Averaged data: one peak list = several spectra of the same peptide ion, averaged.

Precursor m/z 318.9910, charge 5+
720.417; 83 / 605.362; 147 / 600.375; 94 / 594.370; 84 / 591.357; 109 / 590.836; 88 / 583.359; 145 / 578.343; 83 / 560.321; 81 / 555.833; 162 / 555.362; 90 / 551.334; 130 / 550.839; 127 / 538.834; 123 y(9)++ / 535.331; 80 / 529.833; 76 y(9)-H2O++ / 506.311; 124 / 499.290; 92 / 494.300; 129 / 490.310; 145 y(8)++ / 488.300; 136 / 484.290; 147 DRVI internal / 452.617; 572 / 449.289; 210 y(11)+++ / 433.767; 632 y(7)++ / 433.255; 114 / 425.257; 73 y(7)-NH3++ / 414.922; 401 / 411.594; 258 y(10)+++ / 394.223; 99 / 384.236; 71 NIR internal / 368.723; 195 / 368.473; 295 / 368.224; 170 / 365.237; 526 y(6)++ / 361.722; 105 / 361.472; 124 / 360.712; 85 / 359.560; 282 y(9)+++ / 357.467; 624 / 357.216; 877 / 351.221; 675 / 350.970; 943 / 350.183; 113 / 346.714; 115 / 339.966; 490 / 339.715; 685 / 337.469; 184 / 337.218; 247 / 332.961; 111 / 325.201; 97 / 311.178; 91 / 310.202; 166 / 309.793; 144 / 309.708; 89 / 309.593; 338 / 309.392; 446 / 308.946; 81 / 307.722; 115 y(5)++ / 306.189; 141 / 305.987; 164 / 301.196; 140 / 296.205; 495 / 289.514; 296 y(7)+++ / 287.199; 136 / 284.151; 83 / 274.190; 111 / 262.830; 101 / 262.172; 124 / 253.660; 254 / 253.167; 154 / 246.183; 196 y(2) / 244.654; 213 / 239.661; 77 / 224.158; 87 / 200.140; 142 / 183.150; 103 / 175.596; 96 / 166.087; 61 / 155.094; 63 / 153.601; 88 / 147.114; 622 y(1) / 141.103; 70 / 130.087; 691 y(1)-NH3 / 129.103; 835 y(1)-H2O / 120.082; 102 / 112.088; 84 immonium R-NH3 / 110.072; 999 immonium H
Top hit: MNIRPLHDRVIVK (99%)
PTMs: none
Molecular formula: C70H123N23O17S
Theoretical neutral mass: 1589.9188 Da
Explained intensity: 32%
Bonds covered: 9 of 12
From protein: Co-chaperonin GroES (groES, P0A6F9)
Location: 1-13
Organism: Escherichia coli

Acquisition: The sample is from Escherichia coli. Which fragmentation method? HCD.